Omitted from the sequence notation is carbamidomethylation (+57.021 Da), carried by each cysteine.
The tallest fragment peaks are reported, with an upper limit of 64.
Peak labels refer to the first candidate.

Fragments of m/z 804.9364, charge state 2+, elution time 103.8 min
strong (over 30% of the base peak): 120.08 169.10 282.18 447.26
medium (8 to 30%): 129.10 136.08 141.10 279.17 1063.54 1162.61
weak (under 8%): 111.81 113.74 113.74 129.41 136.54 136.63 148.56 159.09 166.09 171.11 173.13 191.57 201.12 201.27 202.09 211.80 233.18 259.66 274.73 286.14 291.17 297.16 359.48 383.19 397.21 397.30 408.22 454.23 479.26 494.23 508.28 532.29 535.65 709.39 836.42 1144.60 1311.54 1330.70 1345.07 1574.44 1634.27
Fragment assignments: [(447.26, "y4"), (120.08, "immonium F"), (282.18, "internal PAL"), (279.17, "y2"), (1162.61, "b13"), (1063.54, "b12"), (383.19, "internal PEGV"), (454.23, "b5"), (286.14, "internal EGV"), (1330.70, "b15"), (1144.60, "b13-H2O"), (166.09, "y1"), (397.21, "internal PGLE"), (836.42, "b9")]
Top hit: GPGLEPEGVVAGVPALF (90%)
PTMs: none | Mass error: +1.5 ppm | Measured neutral mass: 1607.858 Da | Specificity: one end was not made by the enzyme

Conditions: The peptides result from digestion with trypsin. For these measurements the instrument was Q Exactive.